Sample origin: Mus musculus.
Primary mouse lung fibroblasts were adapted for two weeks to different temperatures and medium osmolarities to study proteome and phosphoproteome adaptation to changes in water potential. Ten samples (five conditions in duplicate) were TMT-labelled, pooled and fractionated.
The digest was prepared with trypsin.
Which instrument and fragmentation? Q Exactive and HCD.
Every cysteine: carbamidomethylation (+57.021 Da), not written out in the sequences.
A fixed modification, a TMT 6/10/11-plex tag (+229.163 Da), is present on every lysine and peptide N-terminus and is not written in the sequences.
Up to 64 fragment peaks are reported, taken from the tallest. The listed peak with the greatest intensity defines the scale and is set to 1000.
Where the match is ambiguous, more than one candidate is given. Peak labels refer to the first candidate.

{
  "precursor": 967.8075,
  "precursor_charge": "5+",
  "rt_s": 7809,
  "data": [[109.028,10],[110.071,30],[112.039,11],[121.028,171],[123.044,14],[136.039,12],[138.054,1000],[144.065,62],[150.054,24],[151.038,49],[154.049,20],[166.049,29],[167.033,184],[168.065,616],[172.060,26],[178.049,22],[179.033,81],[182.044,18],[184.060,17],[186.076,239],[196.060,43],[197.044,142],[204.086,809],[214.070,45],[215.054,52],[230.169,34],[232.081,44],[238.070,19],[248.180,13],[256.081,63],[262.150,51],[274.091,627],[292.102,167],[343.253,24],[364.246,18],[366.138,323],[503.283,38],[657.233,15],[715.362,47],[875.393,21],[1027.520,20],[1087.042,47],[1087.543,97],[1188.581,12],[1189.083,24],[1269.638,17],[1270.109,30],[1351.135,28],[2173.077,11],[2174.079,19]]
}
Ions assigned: y2 +SR = 262.150, b1 +L = 343.253, b2 +C = 503.283, b4 +PD = 715.362, b5 +C = 875.393, b9 = 1269.638, oxonium HexNAc fragment = 138.054, oxonium HexNAc fragment = 144.065, oxonium HexNAc-2H2O = 168.065, oxonium HexNAc-H2O = 186.076, oxonium HexNAc = 204.086, oxonium HexHexNAc = 366.138, Y1²⁺ = 1087.042, Y2²⁺ = 1188.581, Y1 = 2173.077, intact tag = 230.169, Y1²⁺ iso1 = 1087.543, Y2²⁺ iso1 = 1189.083, Y1 iso1 = 2174.079
Proposed peptide: LCPDCPLLAPLNDSR carrying about 2864 Da of N-glycan of unsettled composition, taking the precursor as the M+1 isotope peak (90%)
Measured neutral mass: 4834.001 Da